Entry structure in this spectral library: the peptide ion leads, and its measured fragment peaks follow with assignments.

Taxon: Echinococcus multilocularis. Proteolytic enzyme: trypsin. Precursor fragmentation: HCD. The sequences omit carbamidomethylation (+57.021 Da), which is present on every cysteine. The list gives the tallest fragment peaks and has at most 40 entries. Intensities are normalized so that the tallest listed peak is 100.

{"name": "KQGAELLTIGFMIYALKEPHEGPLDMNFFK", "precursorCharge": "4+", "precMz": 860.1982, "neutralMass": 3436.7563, "mz_array": [243.13, 247.07, 294.18, 302.65, 336.14, 348.19, 394.14, 421.24, 442.26, 567.28, 605.33, 627.35, 667.81, 680.37, 686.33, 716.34, 740.43, 741.42, 823.47, 841.48, 845.41, 849.45, 901.44, 901.95, 936.97, 1011.58, 1018.50, 1036.53, 1068.52, 1075.04, 1140.59, 1141.06, 1151.60, 1152.61, 1158.65, 1197.56, 1243.11, 1266.64, 1289.69, 1431.67], "intensity_array": [23, 60, 38, 45, 21, 36, 46, 22, 21, 36, 32, 37, 19, 26, 42, 41, 44, 21, 35, 56, 19, 21, 25, 21, 31, 60, 41, 20, 69, 27, 24, 19, 34, 48, 46, 26, 32, 27, 31, 100], "assignment": ["internal-EL", "internal-DM", "y2", "", "internal-GFM", "internal-IYA", "", "b8++", "", "", "", "b6", "y11++", "", "y5", "y12++", "b7", "", "b8-H2O", "b8", "", "", "y15++", "", "y16++", "b10", "y17++", "", "y9", "y18++", "", "", "", "", "b11", "y10", "", "", "b12", "y12"]}
Confidence in the match: 0.99

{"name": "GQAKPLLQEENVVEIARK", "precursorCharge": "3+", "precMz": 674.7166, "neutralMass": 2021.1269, "mz_array": [147.11, 169.06, 175.12, 183.15, 186.09, 186.12, 200.14, 211.14, 241.08, 242.15, 246.13, 257.12, 270.14, 302.64, 324.23, 374.25, 390.18, 487.34, 488.27, 492.26, 581.33, 587.35, 595.36, 606.30, 616.38, 677.33, 682.41, 708.44, 715.45, 720.40, 769.94, 814.52, 819.47, 836.51, 837.34, 869.00, 928.56, 1057.60, 1186.64, 1208.63], "intensity_array": [14, 22, 22, 16, 49, 10, 26, 21, 10, 9, 44, 21, 9, 9, 12, 14, 9, 26, 10, 18, 10, 20, 18, 10, 64, 9, 23, 30, 100, 28, 12, 21, 37, 17, 8, 10, 36, 19, 19, 10], "assignment": ["y1", "b2-NH3", "", "internal-PL-CO", "b2", "", "internal-AK", "internal-PL", "", "internal-LQ", "", "b3", "", "", "internal-PLL", "y3", "", "y4", "", "", "internal-PLLQE", "", "b6", "", "y5", "", "", "b7", "y6", "", "", "y7", "y14++", "b8", "", "", "y8", "y9", "y10", "b11"]}
Confidence in the match: 0.99

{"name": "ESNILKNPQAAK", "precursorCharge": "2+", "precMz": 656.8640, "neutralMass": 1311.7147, "mz_array": [102.06, 113.07, 129.10, 130.09, 141.07, 147.11, 158.09, 169.06, 171.08, 175.12, 186.09, 199.07, 200.14, 202.08, 215.97, 217.08, 218.15, 226.12, 289.19, 295.11, 301.11, 313.11, 331.12, 386.20, 398.20, 416.21, 426.20, 444.21, 514.30, 534.27, 539.29, 610.33, 628.34, 647.86, 756.43, 869.52, 870.51, 880.39, 971.49, 1126.45], "intensity_array": [18, 16, 100, 33, 29, 53, 76, 27, 17, 16, 92, 22, 29, 20, 25, 22, 40, 20, 29, 22, 26, 61, 73, 19, 35, 27, 22, 25, 84, 15, 17, 15, 50, 25, 79, 73, 16, 23, 26, 16], "assignment": ["a1", "", "y1-H2O", "y1-NH3", "", "y1", "", "", "", "", "", "b2-H2O", "y2-H2O", "internal-SN", "", "b2", "y2", "internal-PQ", "y3", "", "", "b3-H2O", "b3", "", "", "a4", "b4-H2O", "b4", "y5", "", "", "", "y6", "parent-H2O++", "y7", "y8", "", "", "", ""]}
Confidence in the match: 0.99